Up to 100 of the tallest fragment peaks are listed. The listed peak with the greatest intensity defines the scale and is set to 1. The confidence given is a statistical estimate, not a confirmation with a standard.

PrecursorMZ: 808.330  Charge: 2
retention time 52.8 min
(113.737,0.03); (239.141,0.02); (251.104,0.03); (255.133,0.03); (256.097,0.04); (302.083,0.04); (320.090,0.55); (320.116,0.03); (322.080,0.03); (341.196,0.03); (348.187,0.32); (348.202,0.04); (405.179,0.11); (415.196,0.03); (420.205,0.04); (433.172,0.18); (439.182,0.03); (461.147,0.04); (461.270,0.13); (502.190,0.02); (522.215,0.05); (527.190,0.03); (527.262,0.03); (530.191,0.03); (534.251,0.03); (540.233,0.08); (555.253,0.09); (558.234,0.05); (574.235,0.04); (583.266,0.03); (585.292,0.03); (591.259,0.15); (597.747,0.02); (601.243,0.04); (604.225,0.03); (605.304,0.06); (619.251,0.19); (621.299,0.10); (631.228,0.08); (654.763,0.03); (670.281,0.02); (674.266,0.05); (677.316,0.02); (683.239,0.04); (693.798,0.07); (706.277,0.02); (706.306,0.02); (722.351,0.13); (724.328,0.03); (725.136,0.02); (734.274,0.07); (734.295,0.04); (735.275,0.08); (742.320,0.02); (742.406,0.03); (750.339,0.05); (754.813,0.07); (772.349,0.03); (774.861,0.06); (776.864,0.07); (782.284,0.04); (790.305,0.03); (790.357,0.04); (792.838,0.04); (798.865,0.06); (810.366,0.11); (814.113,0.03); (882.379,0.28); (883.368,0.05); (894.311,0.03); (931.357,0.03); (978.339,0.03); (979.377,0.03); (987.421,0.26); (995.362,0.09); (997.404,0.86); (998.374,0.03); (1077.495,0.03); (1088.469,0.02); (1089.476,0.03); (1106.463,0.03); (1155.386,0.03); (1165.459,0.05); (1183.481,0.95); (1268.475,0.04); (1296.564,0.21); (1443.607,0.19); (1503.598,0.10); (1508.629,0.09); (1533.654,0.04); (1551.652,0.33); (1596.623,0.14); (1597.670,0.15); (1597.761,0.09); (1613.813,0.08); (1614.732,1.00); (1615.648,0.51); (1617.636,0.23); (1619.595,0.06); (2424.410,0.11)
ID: DGM[Oxidation]IWDC[Carbamidomethyl]TC[Carbamidomethyl]IGSGK
ID confidence: confident, 99%
PTMs: oxidation on M3, carbamidomethylation on C7 and carbamidomethylation on C9
Formula: C65H102N18O24S3
Explained intensity: 52%
Cleavages seen: 9 of 13
Residues the ladder does not order: D1-G2, G11-K14
Annotation: 1183.481: y10; 997.404: y9; 320.090: b3; 1615.648: parent; 348.187: y4; 882.379: y8; 1296.564: y11; 619.251: b5; 1443.607: y12; 433.172: b4; 591.259: a5; 722.351: y7; 461.270: y5; 405.179: a4; 621.299: y6; 555.253: b5-CH4SO; 995.362: b8; 734.274: b6; 1165.459: y10-H2O; 302.083: b3-H2O; 1268.475: b10; 601.243: b5-H2O; 1155.386: b9; 894.311: b7; 931.357: b8-CH4SO; 415.196: IWD internal; 670.281: b6-CH4SO

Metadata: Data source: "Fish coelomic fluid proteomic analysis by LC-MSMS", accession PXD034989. Proteolysis: trypsin. Acquisition instrument: timsTOF Pro.